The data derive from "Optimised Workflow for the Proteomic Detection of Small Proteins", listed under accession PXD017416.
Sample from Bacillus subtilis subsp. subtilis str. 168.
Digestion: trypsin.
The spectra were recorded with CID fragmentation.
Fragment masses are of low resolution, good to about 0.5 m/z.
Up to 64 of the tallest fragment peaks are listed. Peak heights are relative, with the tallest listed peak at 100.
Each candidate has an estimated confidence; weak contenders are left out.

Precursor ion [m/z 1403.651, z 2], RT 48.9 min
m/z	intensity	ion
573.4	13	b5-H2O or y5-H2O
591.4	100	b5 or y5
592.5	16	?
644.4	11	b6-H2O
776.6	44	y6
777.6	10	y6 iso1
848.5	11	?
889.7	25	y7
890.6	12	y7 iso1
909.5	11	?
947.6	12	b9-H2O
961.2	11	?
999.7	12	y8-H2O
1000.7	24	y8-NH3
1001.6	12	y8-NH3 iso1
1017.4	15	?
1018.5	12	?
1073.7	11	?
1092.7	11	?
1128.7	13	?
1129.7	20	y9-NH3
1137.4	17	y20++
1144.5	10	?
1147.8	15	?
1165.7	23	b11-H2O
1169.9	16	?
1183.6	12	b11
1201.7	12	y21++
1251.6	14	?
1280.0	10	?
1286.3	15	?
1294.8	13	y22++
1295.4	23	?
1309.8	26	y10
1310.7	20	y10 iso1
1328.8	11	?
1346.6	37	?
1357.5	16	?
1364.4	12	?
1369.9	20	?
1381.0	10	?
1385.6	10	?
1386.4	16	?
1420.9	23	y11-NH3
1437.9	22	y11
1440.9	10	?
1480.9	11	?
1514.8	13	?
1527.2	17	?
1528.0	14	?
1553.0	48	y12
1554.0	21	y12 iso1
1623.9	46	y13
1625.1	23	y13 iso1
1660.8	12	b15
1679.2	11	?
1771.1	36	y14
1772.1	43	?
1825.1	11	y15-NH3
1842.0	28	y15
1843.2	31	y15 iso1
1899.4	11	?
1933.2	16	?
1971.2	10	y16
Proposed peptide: SMWEGASSEAFADQYEQLK(+57.02)PSFIK - likely
Neutral mass: 2805.287 Da